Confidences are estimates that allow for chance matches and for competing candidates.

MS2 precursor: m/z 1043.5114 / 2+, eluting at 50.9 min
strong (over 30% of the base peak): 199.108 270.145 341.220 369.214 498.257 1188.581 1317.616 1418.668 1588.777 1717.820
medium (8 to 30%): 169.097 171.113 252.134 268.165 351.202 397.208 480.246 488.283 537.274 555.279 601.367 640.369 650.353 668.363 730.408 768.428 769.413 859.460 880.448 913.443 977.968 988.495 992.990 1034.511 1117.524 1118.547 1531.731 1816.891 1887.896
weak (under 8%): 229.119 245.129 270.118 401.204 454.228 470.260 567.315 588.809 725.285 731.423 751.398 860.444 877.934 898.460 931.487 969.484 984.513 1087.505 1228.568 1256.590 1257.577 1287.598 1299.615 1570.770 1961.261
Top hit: TPAVEGLTEAEEEELRAEL [very strong, 99%]
Calculated mass: 2085.0114 Da | Precursor error: -1.5 ppm | Explained intensity: 92% | From protein: Tumor protein D54 (TPD52L2, O43399) | Position in protein: 35-53 | Protein's organism: Homo sapiens | Order not shown by the fragments: none
Fragment annotation:
488.283 y4
601.367 y5
730.408 y6
859.460 y7
988.495 y8
1117.524 y9
1188.581 y10
1317.616 y11
1418.668 y12
1531.731 y13
1588.777 y14
1717.820 y15
1816.891 y16
1887.896 y17
992.990 y18^2
199.108 b2
270.145 b3
369.214 b4
498.257 b5
555.279 b6
668.363 b7
769.413 b8
898.460 b9
969.484 b10
877.934 b16^2
913.443 b17^2
977.968 b18^2
1299.615 y11-H2O
1570.770 y14-H2O
252.134 b3-H2O
351.202 b4-H2O
480.246 b5-H2O
537.274 b6-H2O
650.353 b7-H2O
751.398 b8-H2O
880.448 b9-H2O
171.113 a2
341.220 a4
470.260 a5
640.369 a7
1034.511 parent-H2O^2
169.097 int. PA
229.119 int. VE
268.165 int. PAV
397.208 int. PAVE
401.204 int. EGLT
454.228 int. PAVEG
567.315 int. PAVEGL

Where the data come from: Taxonomy: Homo sapiens. Fragmentation method: HCD.